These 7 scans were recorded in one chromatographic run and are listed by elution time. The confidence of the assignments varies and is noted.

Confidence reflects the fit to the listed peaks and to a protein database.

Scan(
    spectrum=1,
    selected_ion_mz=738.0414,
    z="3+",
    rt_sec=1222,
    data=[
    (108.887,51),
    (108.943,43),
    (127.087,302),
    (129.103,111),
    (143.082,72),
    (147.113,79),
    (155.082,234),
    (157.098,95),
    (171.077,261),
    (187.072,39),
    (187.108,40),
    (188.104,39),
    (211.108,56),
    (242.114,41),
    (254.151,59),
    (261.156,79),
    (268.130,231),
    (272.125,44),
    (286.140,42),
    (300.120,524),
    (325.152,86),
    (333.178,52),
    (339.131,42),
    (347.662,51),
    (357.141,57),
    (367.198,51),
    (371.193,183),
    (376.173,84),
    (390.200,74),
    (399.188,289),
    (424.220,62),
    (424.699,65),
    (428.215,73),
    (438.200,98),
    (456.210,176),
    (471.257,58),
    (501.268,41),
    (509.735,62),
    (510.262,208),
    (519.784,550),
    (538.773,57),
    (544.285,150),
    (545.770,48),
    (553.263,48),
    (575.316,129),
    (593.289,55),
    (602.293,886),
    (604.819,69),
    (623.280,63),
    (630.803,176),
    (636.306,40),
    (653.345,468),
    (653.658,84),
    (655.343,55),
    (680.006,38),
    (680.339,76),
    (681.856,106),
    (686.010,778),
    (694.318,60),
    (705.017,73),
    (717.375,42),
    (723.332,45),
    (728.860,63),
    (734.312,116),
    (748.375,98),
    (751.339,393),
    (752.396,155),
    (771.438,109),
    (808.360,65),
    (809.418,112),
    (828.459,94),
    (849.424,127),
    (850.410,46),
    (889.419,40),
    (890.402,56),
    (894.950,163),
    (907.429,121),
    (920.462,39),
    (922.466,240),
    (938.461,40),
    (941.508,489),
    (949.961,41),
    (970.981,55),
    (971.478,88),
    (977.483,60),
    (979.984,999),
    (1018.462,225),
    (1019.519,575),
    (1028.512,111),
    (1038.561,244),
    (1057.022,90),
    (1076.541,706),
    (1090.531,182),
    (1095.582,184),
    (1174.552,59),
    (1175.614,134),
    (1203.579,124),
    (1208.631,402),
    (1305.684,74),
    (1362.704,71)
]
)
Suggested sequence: VGPP[+15.9949]GPSGNAGPP[+15.9949]GPP[+15.9949]GPVGKEGGK, strong
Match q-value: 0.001; Neutral mass: 2211.102 Da; Order not shown by the fragments: P6-N9, P18-V19, G20-K21
Marked peaks: 127.09: internal GP-CO, 129.10: a2+, 143.08: internal P[+15.9949]G-CO, 147.11: y1+, 155.08: internal GP, 157.10: b2+, 171.08: internal P[+15.9949]G, 187.07: internal EG, 187.11: y2-NH3+, 211.11: internal PP[+15.9949], 242.11: internal GPS, 254.15: b3+, 261.16: y3+, 268.13: internal GPP[+15.9949], 325.15: internal GPP[+15.9949]G, 367.20: b4+, 390.20: y4+, 424.22: b5+, 438.20: internal P[+15.9949]GPP[+15.9949]G, 471.26: y10++, 501.27: y5-NH3+, 519.78: y11++, 575.32: y6+, 604.82: y13++, 653.35: y14++, 653.66: y22+++, 681.86: y15++, 686.01: y23+++, 705.02: y24+++, 717.38: y16++, 771.44: y8+, 828.46: y9+, 850.41: b10+, 889.42: b11-H2O+, 890.40: b11-NH3+, 894.95: y20++, 907.43: b11+, 941.51: y10+, 970.98: y22-H2O++, 971.48: y22-NH3++, 979.98: y22++, 1028.51: y23++, 1038.56: y11+, 1057.02: y24++, 1095.58: y12+, 1174.55: b14+, 1208.63: y13+, 1305.68: y14+, 1362.70: y15+

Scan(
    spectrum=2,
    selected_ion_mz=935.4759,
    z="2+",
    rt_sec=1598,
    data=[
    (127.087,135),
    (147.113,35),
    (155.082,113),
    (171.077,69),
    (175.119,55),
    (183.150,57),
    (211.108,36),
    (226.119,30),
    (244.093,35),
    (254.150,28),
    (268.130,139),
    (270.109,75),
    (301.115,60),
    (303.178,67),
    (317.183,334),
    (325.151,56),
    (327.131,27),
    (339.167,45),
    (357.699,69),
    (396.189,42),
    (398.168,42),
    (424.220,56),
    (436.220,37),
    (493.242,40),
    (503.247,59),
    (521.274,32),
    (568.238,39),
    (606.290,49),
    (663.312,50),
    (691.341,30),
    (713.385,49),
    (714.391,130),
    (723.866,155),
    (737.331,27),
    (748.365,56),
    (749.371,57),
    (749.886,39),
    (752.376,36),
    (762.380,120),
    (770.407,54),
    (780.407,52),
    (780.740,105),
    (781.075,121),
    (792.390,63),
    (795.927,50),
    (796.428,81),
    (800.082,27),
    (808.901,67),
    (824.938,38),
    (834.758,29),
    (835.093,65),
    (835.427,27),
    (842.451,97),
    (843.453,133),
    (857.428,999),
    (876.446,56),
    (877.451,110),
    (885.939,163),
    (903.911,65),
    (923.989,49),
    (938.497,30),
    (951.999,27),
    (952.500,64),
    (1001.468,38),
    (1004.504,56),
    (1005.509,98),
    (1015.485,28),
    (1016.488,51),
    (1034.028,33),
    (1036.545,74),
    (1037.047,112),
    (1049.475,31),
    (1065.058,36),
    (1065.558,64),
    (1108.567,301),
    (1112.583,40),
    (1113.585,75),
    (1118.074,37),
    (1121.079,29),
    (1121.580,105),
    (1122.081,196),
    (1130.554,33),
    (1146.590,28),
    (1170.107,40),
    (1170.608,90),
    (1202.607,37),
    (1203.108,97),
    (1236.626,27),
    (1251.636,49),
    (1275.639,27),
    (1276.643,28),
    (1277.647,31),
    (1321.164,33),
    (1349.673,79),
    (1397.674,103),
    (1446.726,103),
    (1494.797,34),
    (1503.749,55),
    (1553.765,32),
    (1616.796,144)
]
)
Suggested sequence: VGPP[+15.9949]GPP[+15.9949]GAP[+15.9949]GPAGPLGEP[+15.9949]GK, moderate
Neutral mass: 1868.937 Da
Marked peaks: 147.11: y1+, 226.12: internal GPA, 254.15: b3+, 268.13: internal GPP[+15.9949], 317.18: y3+, 325.15: internal GPP[+15.9949]G, 339.17: internal PP[+15.9949]GA, 396.19: internal P[+15.9949]GPAG, 424.22: b5+, 493.24: internal P[+15.9949]GPAGP, 503.25: y5+, 521.27: b6+, 691.34: b8+, 713.39: y7+, 723.87: y16++, 752.38: y17++, 762.38: b9+, 770.41: y8+, 808.90: y18++, 857.43: y19++, 885.94: y20++, 938.50: y10+, 1108.57: y12+, 1236.63: y14+, 1349.67: y15+, 1446.73: y16+, 1503.75: y17+, 1553.77: b18+, 1616.80: y18+

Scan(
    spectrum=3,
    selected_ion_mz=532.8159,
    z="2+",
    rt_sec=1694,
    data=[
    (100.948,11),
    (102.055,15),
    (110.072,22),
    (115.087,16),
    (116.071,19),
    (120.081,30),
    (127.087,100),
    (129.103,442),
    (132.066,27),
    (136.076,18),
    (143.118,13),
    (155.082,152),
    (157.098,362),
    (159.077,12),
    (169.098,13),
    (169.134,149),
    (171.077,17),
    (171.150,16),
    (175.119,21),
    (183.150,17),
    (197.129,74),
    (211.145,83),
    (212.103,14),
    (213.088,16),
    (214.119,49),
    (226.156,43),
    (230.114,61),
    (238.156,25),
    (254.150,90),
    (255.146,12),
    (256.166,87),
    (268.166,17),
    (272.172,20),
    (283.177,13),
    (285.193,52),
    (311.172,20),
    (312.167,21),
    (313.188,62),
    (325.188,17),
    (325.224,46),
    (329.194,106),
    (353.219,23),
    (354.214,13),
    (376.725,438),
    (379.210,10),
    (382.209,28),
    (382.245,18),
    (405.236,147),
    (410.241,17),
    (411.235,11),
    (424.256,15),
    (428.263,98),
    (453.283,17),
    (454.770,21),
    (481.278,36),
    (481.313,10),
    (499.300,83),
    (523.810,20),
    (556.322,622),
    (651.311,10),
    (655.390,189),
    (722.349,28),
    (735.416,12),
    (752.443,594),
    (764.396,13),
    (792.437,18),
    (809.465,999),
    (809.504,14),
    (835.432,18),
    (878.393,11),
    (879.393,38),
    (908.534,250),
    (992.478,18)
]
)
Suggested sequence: GVVGPVGAVGPR, very strong
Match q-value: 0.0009; Neutral mass: 1063.617 Da; Order not shown by the fragments: G1-V2
Marked peaks: 127.09: internal GP-CO, 129.10: a2+, 155.08: internal GP, 157.10: b2+, 169.13: internal PV-CO, 175.12: y1+, 197.13: internal PV, 238.16: b3-H2O+, 254.15: internal VGP, 255.15: y2-NH3+, 256.17: b3+, 272.17: y2+, 285.19: a4+, 311.17: internal GPVG, 312.17: y3-NH3+, 313.19: b4+, 325.19: internal PVGA, 329.19: y3+, 353.22: internal VVGP, 376.73: y8++, 382.25: a5+, 405.24: y9++, 410.24: b5+, 411.24: y4-NH3+, 424.26: internal PVGAV, 428.26: y4+, 454.77: y10++, 481.28: internal PVGAVG, 499.30: y5+, 523.81: parent-H2O++, 556.32: y6+, 655.39: y7+, 735.42: y8-NH3+, 752.44: y8+, 792.44: y9-NH3+, 809.47: y9+, 908.53: y10+

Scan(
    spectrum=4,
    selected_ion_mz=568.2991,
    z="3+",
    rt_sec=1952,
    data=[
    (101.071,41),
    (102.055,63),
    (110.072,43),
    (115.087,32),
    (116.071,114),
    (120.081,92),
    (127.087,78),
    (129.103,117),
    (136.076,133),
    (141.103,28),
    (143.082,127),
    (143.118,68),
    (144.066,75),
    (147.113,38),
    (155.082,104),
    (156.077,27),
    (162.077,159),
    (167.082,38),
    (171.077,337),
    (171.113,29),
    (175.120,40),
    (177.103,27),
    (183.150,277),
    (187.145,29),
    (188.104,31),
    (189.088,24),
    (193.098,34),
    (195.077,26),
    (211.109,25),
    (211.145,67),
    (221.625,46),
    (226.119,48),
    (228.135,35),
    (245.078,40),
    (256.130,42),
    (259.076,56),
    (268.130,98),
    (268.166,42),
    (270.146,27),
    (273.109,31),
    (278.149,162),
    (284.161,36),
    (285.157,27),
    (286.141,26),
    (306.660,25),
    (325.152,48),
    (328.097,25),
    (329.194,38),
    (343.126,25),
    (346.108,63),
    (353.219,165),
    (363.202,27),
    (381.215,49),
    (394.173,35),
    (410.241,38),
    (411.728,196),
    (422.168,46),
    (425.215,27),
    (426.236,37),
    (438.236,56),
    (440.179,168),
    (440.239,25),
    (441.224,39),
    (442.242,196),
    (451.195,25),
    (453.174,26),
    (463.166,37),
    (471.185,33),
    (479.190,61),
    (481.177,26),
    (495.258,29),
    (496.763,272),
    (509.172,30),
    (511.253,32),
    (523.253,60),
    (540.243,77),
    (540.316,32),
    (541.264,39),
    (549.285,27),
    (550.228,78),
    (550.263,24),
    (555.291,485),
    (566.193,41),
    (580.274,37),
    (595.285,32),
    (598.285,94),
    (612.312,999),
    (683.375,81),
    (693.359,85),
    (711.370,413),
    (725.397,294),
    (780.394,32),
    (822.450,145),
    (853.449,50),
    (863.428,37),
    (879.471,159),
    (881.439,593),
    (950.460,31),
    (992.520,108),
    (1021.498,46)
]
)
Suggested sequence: none found
Neutral mass: 1701.875 Da

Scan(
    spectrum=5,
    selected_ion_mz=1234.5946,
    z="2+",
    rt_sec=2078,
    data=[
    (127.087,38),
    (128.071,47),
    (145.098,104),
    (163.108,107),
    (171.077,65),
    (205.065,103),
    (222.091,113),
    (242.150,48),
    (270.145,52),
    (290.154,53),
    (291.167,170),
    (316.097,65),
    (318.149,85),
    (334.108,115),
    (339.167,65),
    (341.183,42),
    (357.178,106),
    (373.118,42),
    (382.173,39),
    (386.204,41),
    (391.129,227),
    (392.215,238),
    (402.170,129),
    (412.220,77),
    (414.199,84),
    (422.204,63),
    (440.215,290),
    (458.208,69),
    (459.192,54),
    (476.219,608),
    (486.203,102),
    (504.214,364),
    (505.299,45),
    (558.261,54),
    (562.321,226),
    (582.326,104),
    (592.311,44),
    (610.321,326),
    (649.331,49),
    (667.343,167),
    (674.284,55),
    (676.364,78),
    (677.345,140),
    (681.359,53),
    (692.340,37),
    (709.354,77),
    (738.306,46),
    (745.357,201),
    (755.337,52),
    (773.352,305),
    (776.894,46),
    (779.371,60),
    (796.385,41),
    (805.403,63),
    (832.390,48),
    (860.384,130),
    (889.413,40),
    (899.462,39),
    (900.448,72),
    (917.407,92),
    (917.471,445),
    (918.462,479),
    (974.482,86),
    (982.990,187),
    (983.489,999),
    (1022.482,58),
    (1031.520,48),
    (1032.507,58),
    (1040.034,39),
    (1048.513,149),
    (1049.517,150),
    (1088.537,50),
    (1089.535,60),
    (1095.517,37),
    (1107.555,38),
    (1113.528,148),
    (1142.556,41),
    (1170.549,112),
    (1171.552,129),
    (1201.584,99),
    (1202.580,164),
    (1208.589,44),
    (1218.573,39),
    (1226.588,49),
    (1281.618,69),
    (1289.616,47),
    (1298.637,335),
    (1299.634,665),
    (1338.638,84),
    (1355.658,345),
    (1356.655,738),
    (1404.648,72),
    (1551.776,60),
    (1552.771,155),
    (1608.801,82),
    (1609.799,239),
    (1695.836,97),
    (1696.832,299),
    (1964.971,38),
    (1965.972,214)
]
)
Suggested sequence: no peptide assigned
Neutral mass: 2467.175 Da

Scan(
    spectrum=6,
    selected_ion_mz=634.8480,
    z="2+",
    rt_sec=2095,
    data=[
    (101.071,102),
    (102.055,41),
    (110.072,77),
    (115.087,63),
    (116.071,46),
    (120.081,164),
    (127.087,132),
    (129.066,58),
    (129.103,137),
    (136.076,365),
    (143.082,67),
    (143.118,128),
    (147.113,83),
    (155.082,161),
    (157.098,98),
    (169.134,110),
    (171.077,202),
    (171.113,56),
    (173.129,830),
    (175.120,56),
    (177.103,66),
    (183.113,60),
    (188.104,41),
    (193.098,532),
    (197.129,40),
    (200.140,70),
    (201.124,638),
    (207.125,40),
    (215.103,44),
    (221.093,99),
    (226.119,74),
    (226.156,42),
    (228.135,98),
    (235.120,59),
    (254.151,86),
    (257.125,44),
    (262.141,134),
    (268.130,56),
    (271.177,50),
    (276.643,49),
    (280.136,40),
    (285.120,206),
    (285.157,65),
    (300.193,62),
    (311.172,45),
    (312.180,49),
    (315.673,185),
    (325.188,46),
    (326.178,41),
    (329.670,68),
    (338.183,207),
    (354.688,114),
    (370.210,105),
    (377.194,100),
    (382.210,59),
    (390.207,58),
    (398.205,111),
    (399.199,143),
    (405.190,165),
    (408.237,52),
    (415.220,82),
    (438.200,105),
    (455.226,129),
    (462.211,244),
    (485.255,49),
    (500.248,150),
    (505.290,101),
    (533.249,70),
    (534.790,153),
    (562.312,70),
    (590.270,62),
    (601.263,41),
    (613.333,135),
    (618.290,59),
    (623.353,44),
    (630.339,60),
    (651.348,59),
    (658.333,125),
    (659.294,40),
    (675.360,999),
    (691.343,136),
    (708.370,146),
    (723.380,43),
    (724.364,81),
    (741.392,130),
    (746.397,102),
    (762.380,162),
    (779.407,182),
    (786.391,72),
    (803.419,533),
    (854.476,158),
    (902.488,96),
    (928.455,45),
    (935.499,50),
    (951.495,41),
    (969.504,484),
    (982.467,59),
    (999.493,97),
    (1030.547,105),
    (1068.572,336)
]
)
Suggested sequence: SLVDLQLTHN[+0.9840]K, very strong
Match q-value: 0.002; Neutral mass: 1267.681 Da; Order not shown by the fragments: S1-L2
Marked peaks: 101.07: Q immonium, 110.07: H immonium, 129.10: y1-H2O+, 147.11: y1+, 173.13: a2+, 183.11: b2-H2O+, 201.12: b2+, 262.14: y2+, 300.19: b3+, 399.20: y3+, 415.22: b4+, 485.26: y8++, 500.25: y4+, 534.79: y9++, 613.33: y5+, 723.38: y6-H2O+, 724.36: y6-NH3+, 741.39: y6+, 854.48: y7+, 951.50: y8-H2O+, 969.50: y8+, 1068.57: y9+

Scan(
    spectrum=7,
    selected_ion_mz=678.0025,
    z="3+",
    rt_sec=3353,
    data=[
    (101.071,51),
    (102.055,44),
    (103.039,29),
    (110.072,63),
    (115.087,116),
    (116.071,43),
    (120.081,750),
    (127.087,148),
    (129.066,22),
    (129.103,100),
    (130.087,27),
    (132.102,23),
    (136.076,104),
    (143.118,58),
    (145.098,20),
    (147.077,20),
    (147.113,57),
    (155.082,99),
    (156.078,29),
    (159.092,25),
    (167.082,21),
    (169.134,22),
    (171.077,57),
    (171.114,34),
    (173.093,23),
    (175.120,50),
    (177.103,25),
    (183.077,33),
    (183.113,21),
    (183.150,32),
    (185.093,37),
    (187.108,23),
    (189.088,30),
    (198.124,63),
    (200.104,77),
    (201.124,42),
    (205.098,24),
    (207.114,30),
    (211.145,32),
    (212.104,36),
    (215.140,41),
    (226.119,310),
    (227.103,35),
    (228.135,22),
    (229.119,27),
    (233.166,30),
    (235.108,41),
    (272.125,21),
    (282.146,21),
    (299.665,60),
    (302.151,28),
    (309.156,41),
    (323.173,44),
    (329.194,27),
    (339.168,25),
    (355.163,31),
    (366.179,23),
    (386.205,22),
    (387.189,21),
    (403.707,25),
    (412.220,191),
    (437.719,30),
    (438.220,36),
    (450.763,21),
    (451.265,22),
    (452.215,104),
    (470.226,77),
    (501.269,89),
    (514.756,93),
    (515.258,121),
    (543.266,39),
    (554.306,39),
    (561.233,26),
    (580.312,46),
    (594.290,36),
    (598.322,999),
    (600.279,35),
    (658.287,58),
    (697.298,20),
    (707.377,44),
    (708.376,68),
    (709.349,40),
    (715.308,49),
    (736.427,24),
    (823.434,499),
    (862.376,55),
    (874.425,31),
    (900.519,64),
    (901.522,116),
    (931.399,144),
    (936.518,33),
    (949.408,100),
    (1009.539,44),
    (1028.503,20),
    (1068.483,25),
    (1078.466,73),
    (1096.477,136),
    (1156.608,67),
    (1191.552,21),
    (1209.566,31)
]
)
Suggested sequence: GPPSGGFDFSFLPQPPQEK, very strong
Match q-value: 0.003; Neutral mass: 2030.986 Da; Order not shown by the fragments: G1-P2, G5-F7, P13-Q14, P16-E18
Marked peaks: 101.07: Q immonium, 102.06: E immonium, 120.08: F immonium, 127.09: a2+, 129.10: y1-H2O+, 130.09: y1-NH3+, 147.11: y1+, 155.08: b2+, 167.08: internal PS-H2O, 177.10: internal GF-CO, 183.15: internal LP-CO, 185.09: internal PS, 198.12: internal PQ-CO, 205.10: internal GF, 207.11: internal FS-CO, 211.15: internal LP, 226.12: internal PQ, 235.11: internal FS, 282.15: internal PPS, 299.67: y5++, 323.17: internal PQP, 339.17: b4+, 355.16: internal PQE, 386.21: y3-H2O+, 387.19: y3-NH3+, 403.71: y7-NH3++, 412.22: y7++, 452.22: internal PPQE, 501.27: y4+, 561.23: internal PSGGFD, 580.31: y5-H2O+, 594.29: y16+++, 598.32: y5+, 600.28: b7+, 697.30: b8-H2O+, 708.38: y6-H2O+, 709.35: y6-NH3+, 715.31: b8+, 823.43: y7+, 862.38: b9+, 931.40: b10-H2O+, 936.52: y8+, 949.41: b10+, 1068.48: a11+, 1078.47: b11-H2O+, 1096.48: b11+, 1191.55: b12-H2O+, 1209.57: b12+

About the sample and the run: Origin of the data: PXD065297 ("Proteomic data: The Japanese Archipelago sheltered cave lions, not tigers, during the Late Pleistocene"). Digested with trypsin. Instrument = Orbitrap Exploris 480; fragmentation = HCD.